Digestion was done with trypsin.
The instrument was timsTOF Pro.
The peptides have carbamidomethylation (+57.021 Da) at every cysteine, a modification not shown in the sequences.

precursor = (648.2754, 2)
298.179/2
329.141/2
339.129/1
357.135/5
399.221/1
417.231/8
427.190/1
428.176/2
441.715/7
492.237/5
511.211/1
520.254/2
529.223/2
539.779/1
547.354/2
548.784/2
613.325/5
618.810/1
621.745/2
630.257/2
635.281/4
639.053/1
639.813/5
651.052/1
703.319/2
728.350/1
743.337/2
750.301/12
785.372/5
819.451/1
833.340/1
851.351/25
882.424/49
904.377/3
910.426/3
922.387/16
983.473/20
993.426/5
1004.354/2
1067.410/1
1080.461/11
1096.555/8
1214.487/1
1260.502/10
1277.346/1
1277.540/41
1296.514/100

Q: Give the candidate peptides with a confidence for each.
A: QSSAATDDMDVR [99%]

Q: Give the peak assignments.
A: 357.135 [b4-NH3] | 427.190 [b5-H2O] | 428.176 [b5-NH3] | 520.254 [y4] | 529.223 [b6-NH3] | 635.281 [y5] | 750.301 [y6] | 833.340 [y7-H2O] | 851.351 [y7] | 904.377 [y8-H2O] | 922.387 [y8] | 993.426 [y9] | 1004.354 [b10-H2O] | 1080.461 [y10]

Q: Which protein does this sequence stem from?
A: choline-phosphate cytidylyltransferase (PDIGIT_LOCUS11350, A0A9W4XNP4), residues 600 to 611.

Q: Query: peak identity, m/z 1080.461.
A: For m/z 1080.461, the assignment is y10: the last 10 residues (SAATDDMDVR), charge 1+.

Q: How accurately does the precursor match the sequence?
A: Computed m/z 648.2802, giving -7.5 ppm error.